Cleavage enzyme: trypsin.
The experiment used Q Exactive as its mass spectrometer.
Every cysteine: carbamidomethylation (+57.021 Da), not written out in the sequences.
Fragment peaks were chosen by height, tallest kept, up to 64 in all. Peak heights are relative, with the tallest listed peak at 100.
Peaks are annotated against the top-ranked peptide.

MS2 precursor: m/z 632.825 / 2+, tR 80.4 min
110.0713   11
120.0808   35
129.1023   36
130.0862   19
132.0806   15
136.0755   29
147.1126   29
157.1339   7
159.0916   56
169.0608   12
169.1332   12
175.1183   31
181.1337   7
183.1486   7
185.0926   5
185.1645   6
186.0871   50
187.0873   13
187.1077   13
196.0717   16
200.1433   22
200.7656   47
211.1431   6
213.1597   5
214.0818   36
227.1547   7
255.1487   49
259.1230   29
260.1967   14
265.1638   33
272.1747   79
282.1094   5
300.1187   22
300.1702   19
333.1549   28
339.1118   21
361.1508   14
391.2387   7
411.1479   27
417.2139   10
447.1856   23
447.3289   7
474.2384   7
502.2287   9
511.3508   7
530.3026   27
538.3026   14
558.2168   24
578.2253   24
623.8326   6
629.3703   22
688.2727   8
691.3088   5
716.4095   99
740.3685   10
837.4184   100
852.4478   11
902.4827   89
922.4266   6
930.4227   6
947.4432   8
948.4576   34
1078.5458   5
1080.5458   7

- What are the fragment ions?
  {"147.1126": "y1", "260.1967": "y2", "391.2387": "y3", "538.3026": "y4", "740.3685": "y6", "837.4184": "y7", "1078.5458": "y9", "300.1702": "b2", "129.1023": "y1-H2O", "130.0862": "y1-NH3", "948.4576": "y8-NH3", "474.2384": "y8-H2O²⁺", "272.1747": "a2", "282.1094": "internal PSD-H2O", "300.1187": "internal PSD", "447.1856": "internal PSDF", "578.2253": "internal PSDFM", "691.3088": "internal PSDFMI", "120.0808": "F immonium", "159.0916": "W immonium"}

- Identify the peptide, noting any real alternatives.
  WLQPSDFMIK
Match confidence: 0.99
Runners-up: none

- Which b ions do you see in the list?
  b2.

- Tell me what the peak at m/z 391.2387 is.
  The ion y3 accounts for m/z 391.2387: the last 3 residues (MIK), charge 1+.

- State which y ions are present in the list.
  y1, y2, y3, y4, y6, y7 and y9.

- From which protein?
  Obscurin isoform X1 (408830, A0A7M7LMT7), residues 5638 to 5647.